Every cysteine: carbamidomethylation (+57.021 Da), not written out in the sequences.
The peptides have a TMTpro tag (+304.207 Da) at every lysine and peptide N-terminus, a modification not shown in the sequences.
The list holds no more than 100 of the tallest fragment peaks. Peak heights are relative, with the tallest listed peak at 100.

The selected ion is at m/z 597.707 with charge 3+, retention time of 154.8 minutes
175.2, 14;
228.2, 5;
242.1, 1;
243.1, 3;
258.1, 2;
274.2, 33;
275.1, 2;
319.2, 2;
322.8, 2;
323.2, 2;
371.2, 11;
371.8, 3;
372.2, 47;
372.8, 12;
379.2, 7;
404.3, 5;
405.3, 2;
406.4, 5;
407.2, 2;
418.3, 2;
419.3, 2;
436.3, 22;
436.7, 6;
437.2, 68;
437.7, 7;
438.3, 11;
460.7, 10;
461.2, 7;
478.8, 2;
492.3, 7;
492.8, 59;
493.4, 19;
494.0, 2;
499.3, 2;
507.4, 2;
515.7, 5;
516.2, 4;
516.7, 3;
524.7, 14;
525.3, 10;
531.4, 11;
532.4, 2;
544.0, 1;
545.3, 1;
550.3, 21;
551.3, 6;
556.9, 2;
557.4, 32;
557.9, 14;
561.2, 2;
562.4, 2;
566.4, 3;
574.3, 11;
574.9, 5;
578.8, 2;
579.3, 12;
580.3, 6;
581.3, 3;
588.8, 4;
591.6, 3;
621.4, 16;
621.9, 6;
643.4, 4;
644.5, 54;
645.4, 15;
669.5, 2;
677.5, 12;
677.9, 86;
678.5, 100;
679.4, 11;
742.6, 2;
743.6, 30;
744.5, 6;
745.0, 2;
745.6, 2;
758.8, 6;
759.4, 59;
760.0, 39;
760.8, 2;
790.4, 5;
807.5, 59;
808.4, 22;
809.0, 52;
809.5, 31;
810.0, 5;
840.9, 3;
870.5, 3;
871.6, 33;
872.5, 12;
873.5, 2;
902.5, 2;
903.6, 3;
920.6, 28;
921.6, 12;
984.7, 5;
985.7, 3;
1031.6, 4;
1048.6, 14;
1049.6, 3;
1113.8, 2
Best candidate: LILVQIEQLYVR
Assignment confidence: 99%
Also possible: n/a
Mods: only the fixed ones
Elemental formula: C78[13C]7H144N18[15N]2O21
Share of listed intensity explained: 69%
Cleavages seen: 11 of 11
Protein match: Interferon regulatory factor 8 (IRF8, Q02556)
Residues: 364-375
Organism: Homo sapiens
Neutral mass: 1790.099 Da
Order taken from the database: none
Fragment annotation: y5 (678.5) | b9++ (677.9) | y3 (437.2) | y6 (807.5) | b6++ (492.8) | b10++ (759.4) | b3 (644.5) | b11++ (809.0) | b5 (871.6) | y2 (274.2) | b7++ (557.4) | b4 (743.6) | y7 (920.6) | y6 iso1 (808.4) | y4 (550.3) | b8++ (621.4) | b3 iso1 (645.4) | y8 (1048.6) | y1 (175.2) | y8++ (524.7) | b5 iso1 (872.5) | y7 iso1 (921.6) | b2 (531.4) | y9++ (574.3) | y5 iso1 (679.4) | y7++ (460.7) | b4 iso1 (744.5) | y4 iso1 (551.3) | y6-NH3 (790.4) | b6 (984.7) | y6++ (404.3) | y8-NH3 (1031.6) | y8 iso1 (1049.6) | b6 iso1 (985.7) | b7 (1113.8) | b1 (418.3)

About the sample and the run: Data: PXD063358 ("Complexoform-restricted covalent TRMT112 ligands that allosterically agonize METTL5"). The sample was taken from Homo sapiens. Sample details: strain: Ramos; material: cells; extract: streptavidin enrichment of probe-labelled proteins (protein-directed ABPP); method: TMT multiplex, MS3, Orbitrap; multiplexed conditions: DMSO or competitors FWG-1A, FWG-1B, FWG-2A, FWG-2B (50 µM, 3 h) followed by alkyne probes FWG-3A, FWG-3B, FWG-4A, FWG-4B (10 µM, 1 h); fraction: 01. Digestion: trypsin. Fragmentation: CID. Expect fragment mass errors of up to 0.5 m/z.